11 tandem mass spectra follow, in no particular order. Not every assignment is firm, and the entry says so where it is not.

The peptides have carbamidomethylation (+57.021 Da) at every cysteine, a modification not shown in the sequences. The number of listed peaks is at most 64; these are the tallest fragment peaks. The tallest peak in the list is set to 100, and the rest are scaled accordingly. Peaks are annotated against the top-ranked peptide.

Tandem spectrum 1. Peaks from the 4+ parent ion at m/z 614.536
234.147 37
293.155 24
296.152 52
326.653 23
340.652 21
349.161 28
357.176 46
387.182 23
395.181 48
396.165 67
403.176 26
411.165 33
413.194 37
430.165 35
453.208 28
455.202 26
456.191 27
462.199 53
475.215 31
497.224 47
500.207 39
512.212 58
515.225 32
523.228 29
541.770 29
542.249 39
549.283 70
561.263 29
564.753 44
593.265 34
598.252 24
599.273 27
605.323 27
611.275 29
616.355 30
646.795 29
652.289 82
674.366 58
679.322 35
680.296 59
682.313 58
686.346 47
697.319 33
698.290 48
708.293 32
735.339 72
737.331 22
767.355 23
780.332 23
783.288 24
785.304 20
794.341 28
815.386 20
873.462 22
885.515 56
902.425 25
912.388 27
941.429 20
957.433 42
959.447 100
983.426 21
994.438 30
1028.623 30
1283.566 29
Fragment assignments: y2 at 234.147; y5 at 549.283; y6 at 686.346; y7 at 815.386; y8 at 902.425; y9 at 959.447; b3 at 413.194; b5 at 697.319; b5^2 at 349.161; y9-H2O at 941.429; y10-NH3^2 at 564.753; b3-H2O at 395.181; b3-NH3 at 396.165; b4-H2O at 542.249; b5-H2O at 679.322; b5-NH3 at 680.296; b5-NH3^2 at 340.652; b7-NH3^2 at 462.199; b8-NH3 at 994.438; b8-H2O^2 at 497.224; b10-H2O^2 at 611.275; b11-H2O^2 at 646.795; internal GAID at 357.176; internal GSEH at 411.165; internal HTVD at 453.208
Best candidate: QFHFHWGAIDAWGSEHTVDSK (prob. 90%)
Elemental formula: C113H151N31O32; Protein: Carbonic anhydrase 5B, mitochondrial (Ca5b, Q9QZA0); Protein's organism: Mus musculus

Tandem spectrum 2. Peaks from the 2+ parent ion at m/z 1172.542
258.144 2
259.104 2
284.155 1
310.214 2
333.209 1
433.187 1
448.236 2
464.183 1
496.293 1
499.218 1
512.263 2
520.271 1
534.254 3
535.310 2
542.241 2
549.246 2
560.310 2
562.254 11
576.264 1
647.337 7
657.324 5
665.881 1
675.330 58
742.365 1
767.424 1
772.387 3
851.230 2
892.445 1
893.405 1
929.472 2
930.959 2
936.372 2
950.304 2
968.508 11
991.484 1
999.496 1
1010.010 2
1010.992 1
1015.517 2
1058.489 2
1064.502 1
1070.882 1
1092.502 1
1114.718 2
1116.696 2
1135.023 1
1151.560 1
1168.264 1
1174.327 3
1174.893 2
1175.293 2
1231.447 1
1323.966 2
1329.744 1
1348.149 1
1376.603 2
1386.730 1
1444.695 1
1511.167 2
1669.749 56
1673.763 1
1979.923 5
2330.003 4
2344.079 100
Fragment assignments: y3 at 333.209; y4 at 448.236; y8 at 936.372; y15 at 1669.749; b5 at 562.254; b6 at 675.330; b7 at 772.387; b9 at 968.508; b6-H2O at 657.324; a5 at 534.254; a6 at 647.337; internal PVL at 310.214
Best candidate: SYDPVLPPVPDDIDDEEDSVK (prob. 90%)
Elemental formula: C102H154N22O41; Protein: MAGUK p55 subfamily member 7 (Mpp7, Q8BVD5); Protein's organism: Mus musculus

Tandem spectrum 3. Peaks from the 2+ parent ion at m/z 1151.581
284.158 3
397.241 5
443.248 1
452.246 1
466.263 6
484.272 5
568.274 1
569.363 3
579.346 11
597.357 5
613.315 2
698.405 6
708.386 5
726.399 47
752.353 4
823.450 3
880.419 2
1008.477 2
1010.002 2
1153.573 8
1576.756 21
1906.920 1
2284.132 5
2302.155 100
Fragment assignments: y4 at 452.246; y7 at 752.353; y8 at 880.419; y9 at 1008.477; y15 at 1576.756; y19^2 at 1010.002; b3 at 284.158; b4 at 397.241; b5 at 484.272; b6 at 597.357; b7 at 726.399; b8 at 823.450; b5-H2O at 466.263; b6-H2O at 579.346; b7-H2O at 708.386; a6 at 569.363; a7 at 698.405; parent at 2302.155; internal ISIE at 443.248
Best candidate: SPVISIEPPSSTVQQGQDASFK (prob. 90%)
Elemental formula: C100H160N26O36; Protein: Basement membrane-specific heparan sulfate proteoglycan core protein (Hspg2, Q05793); Protein's organism: Mus musculus

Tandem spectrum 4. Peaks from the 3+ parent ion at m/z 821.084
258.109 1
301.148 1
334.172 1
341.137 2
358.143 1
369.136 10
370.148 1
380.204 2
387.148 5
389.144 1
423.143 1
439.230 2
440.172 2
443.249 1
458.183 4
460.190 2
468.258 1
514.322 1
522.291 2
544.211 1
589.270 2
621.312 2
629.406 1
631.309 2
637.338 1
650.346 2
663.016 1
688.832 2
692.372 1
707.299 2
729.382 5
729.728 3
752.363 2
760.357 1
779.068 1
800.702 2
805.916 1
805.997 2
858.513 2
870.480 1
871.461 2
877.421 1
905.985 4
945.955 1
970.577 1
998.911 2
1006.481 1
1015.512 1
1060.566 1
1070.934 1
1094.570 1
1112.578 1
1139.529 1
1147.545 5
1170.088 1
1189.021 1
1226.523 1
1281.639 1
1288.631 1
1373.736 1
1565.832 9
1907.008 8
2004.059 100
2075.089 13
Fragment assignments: y5 at 629.406; y8 at 970.577; y14 at 1565.832; y17 at 1907.008; y18 at 2004.059; y19 at 2075.089; y19^3 at 692.372; b3 at 387.148; b4 at 458.183; b3-H2O at 369.136; b4-H2O at 440.172; internal EQ at 258.109
Best candidate: EEQAPPMLGSQEGHLVEEVILR (prob. 90%)
Elemental formula: C106H173N29O36S; Protein: Synaptopodin-2 (Synpo2, Q91YE8); Protein's organism: Mus musculus

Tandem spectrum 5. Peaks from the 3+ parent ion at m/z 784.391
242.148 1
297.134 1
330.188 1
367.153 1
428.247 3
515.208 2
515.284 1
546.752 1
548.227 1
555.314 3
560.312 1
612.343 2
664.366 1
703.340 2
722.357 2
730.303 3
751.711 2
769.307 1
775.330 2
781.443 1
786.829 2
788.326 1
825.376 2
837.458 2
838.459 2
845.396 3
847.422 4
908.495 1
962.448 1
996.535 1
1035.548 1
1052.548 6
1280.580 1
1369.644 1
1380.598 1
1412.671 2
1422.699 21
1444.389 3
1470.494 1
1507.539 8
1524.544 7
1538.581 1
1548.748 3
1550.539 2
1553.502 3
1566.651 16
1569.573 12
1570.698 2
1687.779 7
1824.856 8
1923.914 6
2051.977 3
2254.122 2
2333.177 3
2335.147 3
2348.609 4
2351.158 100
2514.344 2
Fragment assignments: y7 at 847.422; y8 at 962.448; y14 at 1687.779; y15 at 1824.856; y16 at 1923.914; y17 at 2051.977; y18^3 at 722.357; b4 at 428.247; b6 at 664.366; parent at 2351.158
Best candidate: VSLQVHPDRVEEDQKEDATR (prob. 90%)
Elemental formula: C97H159N31O37; Protein: DnaJ homolog subfamily C member 9 (Dnajc9, Q91WN1); Protein's organism: Mus musculus

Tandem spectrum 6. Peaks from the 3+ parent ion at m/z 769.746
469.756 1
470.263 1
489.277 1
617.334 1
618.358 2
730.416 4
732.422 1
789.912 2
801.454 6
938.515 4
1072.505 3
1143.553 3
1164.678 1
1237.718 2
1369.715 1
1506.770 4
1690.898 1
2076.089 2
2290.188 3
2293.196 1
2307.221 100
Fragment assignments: y5 at 489.277; y6 at 617.334; y7 at 730.416; y8 at 801.454; y9 at 938.515; y9^2 at 469.756; y11 at 1164.678; y12^2 at 618.358; b9 at 1072.505; b10 at 1143.553; b12 at 1369.715; b13 at 1506.770; b15 at 1690.898; b19 at 2076.089; parent at 2307.221
Best candidate: LRECEGLVDALLHALQSAVGR (prob. 90%)
Elemental formula: C98H167N31O31S; Protein: Splicing regulator ARVCF (Arvcf, P98203); Protein's organism: Mus musculus

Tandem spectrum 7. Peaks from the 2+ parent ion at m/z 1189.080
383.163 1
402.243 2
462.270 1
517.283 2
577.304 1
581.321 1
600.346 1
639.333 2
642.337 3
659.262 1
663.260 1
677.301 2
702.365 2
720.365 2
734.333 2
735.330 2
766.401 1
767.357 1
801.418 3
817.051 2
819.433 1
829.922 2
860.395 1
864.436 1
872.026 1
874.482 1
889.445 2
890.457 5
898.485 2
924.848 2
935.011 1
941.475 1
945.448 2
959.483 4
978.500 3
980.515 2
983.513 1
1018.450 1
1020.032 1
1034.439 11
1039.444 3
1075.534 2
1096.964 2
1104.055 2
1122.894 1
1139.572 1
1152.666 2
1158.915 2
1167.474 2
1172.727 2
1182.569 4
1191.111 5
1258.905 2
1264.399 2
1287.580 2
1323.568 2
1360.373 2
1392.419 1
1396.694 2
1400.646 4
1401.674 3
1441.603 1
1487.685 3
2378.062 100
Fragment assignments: y6 at 677.301; y7 at 734.333; y11 at 1034.439; y15 at 1400.646; y16 at 1487.685; b7 at 720.365; b8 at 819.433; b9 at 890.457; y16-H2O^2 at 735.330; b8-H2O at 801.418; b10-H2O at 959.483
Best candidate: TFVLDGSVASPGLVGGADGGSTPCR (prob. 90%)
Elemental formula: C100H161N29O36S; Protein: Synemin (Synm, Q70IV5); Protein's organism: Mus musculus

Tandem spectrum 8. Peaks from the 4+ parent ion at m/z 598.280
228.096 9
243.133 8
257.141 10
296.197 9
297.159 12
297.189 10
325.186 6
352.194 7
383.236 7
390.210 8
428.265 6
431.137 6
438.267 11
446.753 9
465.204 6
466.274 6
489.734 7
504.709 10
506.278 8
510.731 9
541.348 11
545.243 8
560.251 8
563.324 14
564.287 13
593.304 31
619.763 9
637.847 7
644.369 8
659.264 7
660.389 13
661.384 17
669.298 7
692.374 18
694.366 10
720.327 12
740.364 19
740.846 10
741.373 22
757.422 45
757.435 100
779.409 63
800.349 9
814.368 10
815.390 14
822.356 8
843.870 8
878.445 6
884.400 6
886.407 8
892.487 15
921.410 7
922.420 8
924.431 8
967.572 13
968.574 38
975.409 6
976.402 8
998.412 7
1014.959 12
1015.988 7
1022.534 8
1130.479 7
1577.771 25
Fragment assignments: y4 at 506.278; y5 at 593.304; y5^2 at 297.159; y6 at 692.374; y7 at 779.409; y7^2 at 390.210; y8 at 892.487; y8^2 at 446.753; y13^2 at 740.846; y14 at 1577.771; y16-H2O^2 at 924.431
Best candidate: MMVYCKPSGEWEISVSCAKK (prob. 90%)
Elemental formula: C103H164N26O31S4

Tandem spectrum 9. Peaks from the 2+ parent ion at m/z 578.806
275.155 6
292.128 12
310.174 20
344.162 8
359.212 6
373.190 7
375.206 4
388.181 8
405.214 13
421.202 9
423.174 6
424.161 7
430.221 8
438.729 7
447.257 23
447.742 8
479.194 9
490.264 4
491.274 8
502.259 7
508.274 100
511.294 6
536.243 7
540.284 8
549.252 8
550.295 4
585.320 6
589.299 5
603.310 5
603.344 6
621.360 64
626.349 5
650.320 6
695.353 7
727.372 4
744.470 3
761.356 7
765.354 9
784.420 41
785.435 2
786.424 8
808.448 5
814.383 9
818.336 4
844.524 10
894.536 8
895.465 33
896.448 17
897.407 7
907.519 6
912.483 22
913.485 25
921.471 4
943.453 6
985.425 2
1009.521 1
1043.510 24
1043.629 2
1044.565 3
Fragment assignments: y2 at 310.174; y4 at 508.274; y5 at 621.360; y6 at 784.420; y7 at 912.483; y8 at 1043.510; b3 at 373.190; b4 at 536.243; y4-H2O at 490.264; y5-H2O at 603.344; y7-NH3 at 895.465; y7-H2O^2 at 447.742; internal QY at 292.128; internal QYL at 405.214
Best candidate: IMQYLPTYK (prob. 99%)
Elemental formula: C55H85N11O14S; Protein: Stabilizer of axonemal microtubules 1 (Saxo1, B1AXP3); Protein's organism: Mus musculus

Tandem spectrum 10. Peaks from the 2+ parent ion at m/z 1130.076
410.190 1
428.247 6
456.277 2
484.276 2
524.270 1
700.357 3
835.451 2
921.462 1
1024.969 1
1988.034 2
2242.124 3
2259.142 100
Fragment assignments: y4 at 428.247; y7 at 700.357; y19 at 1988.034; b5 at 484.276; b10 at 921.462; y5-H2O at 524.270; a5 at 456.277
Best candidate: GVDIVVGGHSNTFLYTGNPPSK (prob. 60%) / other (prob. 40%)

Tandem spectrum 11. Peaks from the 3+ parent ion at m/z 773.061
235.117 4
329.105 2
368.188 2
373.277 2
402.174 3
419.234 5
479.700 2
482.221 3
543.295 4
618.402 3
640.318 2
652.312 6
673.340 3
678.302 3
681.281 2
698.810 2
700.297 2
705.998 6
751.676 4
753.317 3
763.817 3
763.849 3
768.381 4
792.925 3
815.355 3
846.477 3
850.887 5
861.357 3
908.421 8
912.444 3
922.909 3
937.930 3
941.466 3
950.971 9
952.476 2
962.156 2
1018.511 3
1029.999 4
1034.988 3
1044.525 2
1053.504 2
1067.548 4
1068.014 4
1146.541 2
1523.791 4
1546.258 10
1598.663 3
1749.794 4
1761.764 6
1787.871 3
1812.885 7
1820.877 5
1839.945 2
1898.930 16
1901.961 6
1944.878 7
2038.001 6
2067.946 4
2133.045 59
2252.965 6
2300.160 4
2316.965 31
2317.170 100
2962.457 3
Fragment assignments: y3 at 373.277; y7 at 846.477; y13 at 1523.791; y16 at 1898.930; y17^2 at 1018.511; y18 at 2133.045; b4 at 419.234; b8 at 908.421; b15^2 at 850.887; b17 at 1944.878; y9-NH3 at 1067.548; y16-NH3^2 at 941.466; parent at 2317.170
Best candidate: ALPHPDYNPLDHTNDIMLLK (prob. 90%)
Elemental formula: C104H161N27O31S; Protein: Granzyme N (Gzmn, Q920S1); Protein's organism: Mus musculus

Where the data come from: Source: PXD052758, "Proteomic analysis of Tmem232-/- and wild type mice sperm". Taxon: Mus musculus. Digest: trypsin. Data acquired on timsTOF Pro. Where isotope peaks gave a fragment's charge, it was converted to its singly charged m/z.